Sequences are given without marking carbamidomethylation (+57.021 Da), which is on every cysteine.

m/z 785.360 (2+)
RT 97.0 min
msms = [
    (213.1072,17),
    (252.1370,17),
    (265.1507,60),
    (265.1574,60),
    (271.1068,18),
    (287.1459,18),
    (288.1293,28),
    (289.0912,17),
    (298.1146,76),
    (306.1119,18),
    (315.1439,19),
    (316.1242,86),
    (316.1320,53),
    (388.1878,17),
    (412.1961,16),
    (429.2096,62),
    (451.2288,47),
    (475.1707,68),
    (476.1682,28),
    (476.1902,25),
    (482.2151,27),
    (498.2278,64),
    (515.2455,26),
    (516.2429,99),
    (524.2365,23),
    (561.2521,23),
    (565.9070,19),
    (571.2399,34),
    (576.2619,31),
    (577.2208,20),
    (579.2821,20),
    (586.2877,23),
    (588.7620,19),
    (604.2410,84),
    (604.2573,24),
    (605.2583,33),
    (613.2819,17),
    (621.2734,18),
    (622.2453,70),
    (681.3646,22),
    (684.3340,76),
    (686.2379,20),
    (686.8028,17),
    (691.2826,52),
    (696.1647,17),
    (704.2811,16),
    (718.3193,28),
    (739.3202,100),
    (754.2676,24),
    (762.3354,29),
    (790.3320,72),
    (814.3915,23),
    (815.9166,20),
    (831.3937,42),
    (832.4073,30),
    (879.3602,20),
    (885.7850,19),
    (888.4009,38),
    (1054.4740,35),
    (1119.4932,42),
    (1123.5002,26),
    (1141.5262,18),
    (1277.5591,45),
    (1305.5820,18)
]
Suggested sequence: EWISPAFCQWFV - 99%
Modifications: only the fixed ones | Formula: C77H100N16O18S | Intensity explained: 47% | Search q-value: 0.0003 | Neutral mass: 1568.705 Da | Residues whose order the peaks leave open: E1-W2, P5-A6, F11-V12
Annotated peaks: 265.1574 (y2), 288.1293 (a2), 298.1146 (b2-H2O), 316.1320 (b2), 429.2096 (b3), 451.2288 (y3), 475.1707 (int(CQW)), 498.2278 (b4-H2O), 516.2429 (b4), 579.2821 (y4), 622.2453 (int(FCQW)), 684.3340 (b6), 739.3202 (y5), 790.3320 (int(PAFCQW)), 831.3937 (b7), 1054.4740 (y8), 1119.4932 (b9), 1123.5002 (y9-H2O), 1141.5262 (y9), 1305.5820 (b10)

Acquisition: Proteins were proteolysed with trypsin.